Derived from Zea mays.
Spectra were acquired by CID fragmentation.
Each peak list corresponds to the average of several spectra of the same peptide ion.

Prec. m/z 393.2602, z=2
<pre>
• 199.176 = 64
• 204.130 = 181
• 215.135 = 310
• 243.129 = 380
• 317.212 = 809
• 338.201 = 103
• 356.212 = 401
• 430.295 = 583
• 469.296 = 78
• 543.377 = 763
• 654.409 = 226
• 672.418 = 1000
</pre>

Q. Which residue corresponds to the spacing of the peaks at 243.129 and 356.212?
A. Gap 113.083: leucine or isoleucine (L/I), residue mass 113.084.

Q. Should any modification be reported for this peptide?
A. No modification to report.

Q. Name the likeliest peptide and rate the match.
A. IEIILGK (99%)

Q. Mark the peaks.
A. 672.418 -> y6 | 317.212 -> y3 | 543.377 -> y5 | 430.295 -> y4 | 356.212 -> b3 | 243.129 -> b2 | 215.135 -> a2 | 654.409 -> y6-H2O | 204.130 -> y2 | 338.201 -> b3-H2O | 469.296 -> b4

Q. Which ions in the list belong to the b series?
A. b2, b3 and b4.

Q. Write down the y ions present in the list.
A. y2, y3, y4, y5 and y6.